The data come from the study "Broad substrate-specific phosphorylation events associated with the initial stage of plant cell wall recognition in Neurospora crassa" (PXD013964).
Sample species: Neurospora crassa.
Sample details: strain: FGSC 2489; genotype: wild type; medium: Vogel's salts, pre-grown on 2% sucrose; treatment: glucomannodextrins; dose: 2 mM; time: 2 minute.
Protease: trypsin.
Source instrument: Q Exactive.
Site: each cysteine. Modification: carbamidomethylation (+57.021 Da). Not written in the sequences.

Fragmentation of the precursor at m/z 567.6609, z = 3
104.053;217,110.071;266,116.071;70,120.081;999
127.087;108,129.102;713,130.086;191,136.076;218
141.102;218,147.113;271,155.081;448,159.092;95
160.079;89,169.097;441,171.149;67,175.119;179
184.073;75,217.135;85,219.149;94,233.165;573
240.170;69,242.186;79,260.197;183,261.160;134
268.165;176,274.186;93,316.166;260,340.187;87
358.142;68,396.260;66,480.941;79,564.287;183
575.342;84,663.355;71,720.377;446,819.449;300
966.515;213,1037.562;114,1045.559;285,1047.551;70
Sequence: IFPGIKPEMIESVLK
How sure: probable, 90%
Molecular formula: C80H133N17O21S
Share of listed intensity explained: 49%
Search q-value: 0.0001
Residues the ladder does not order: I1-F2, P3-K6, P7-I10, E11-V13
Peaks accounted for:
* 147.113 = y1
* 260.197 = y2
* 575.342 = y5
* 1045.559 = y9
* 480.941 = y13^3
* 261.160 = b2
* 129.102 = y1-H2O
* 130.086 = y1-NH3
* 242.186 = y2-H2O
* 233.165 = a2
* 268.165 = PGI internal
* 358.142 = PEM internal
* 396.260 = PGIK internal
* 104.053 = Imm-M
* 120.081 = Imm-F